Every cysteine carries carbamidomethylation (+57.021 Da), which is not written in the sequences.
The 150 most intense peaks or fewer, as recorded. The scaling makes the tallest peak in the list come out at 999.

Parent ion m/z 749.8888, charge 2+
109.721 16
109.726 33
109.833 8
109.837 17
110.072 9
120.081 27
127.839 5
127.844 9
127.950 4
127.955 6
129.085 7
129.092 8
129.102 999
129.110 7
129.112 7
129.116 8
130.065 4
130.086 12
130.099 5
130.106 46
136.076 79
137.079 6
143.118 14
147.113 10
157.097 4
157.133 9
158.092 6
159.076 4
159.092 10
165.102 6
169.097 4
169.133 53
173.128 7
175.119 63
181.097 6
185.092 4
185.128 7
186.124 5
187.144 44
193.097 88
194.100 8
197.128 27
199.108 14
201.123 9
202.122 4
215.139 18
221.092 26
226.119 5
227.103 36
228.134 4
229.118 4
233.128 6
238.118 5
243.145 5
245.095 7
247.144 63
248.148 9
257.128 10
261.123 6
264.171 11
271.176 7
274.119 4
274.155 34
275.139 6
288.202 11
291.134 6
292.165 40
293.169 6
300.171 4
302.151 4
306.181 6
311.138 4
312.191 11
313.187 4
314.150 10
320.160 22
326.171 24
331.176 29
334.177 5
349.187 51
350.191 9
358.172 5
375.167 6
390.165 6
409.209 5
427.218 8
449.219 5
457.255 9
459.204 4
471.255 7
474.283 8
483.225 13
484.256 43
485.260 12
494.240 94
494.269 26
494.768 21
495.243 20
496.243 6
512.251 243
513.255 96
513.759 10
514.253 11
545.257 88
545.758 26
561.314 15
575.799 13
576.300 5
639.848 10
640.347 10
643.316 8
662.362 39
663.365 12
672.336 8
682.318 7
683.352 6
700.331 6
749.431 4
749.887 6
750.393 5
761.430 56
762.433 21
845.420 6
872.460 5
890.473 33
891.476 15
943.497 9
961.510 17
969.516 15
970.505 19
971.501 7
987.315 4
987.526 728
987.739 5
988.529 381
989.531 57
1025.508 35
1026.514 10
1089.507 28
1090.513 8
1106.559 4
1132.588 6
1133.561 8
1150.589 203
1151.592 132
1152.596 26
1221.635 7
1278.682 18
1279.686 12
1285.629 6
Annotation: 175.119 is y1, 288.202 is y2, 474.283 is y3, 561.314 is y4, 662.362 is y5, 761.430 is y6, 890.473 is y7, 987.526 is y8, 494.269 is y8²⁺, 1150.589 is y9, 575.799 is y9²⁺, 1278.682 is y10, 639.848 is y10²⁺, 221.092 is b2, 349.187 is b3, 512.251 is b4, 158.092 is y1-NH3, 271.176 is y2-NH3, 457.255 is y3-NH3, 872.460 is y7-H2O, 969.516 is y8-H2O, 970.505 is y8-NH3, 1132.588 is y9-H2O, 1133.561 is y9-NH3, 331.176 is b3-H2O, 494.240 is b4-H2O, 193.097 is a2, 484.256 is a4, 749.887 is prec²⁺, 173.128 is int(VT-CO), 199.108 is int(PE-CO), 201.123 is int(VT), 227.103 is int(PE), 229.118 is int(EV), 233.128 is int(YP-CO), 261.123 is int(YP), 264.171 is int(YK-CO), 274.119 is int(SW), 292.165 is int(YK), 300.171 is int(WI), 326.171 is int(PEV), 375.167 is int(TSW), 390.165 is int(YPE), 427.218 is int(PEVT), 514.253 is int(PEVTS), 700.331 is int(PEVTSW), 129.112 is imm. R, 136.076 is imm. Y, 159.092 is imm. W, 137.079 is imm. Y M+1, 194.100 is a2 M+1, 293.169 is int(YK) M+1, 350.191 is b3 M+1, 485.260 is a4 M+1, 494.768 is y8²⁺ M+1, 495.243 is b4-H2O M+1, 496.243 is b4-H2O M+2, 513.255 is b4 M+1, 576.300 is y9²⁺ M+1, 640.347 is y10²⁺ M+1, 663.365 is y5 M+1, 750.393 is prec²⁺ M+1, 762.433 is y6 M+1, 891.476 is y7 M+1, 971.501 is y8-NH3 M+1, 988.529 is y8 M+1, 989.531 is y8 M+2, 1151.592 is y9 M+1, 1152.596 is y9 M+2, 1279.686 is y10 M+1
Putative peptide: GYKYPEVTSWIR - firm, 99%
Molecular formula: C71H103N17O19 | Precursor mass error: +1.0 ppm | Species: Acetivibrio thermocellus

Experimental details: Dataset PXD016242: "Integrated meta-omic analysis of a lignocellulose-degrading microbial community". Sample details: organism: SEM1b microbial consortium (Ruminiclostridium thermocellum, Coprothermobacter proteolyticus, Methanothermobacter thermautotrophicus and others); material: cells from culture; medium: spruce cellulose medium; time: 23 h. Proteins were proteolysed with trypsin. Instrument: Q Exactive, HCD.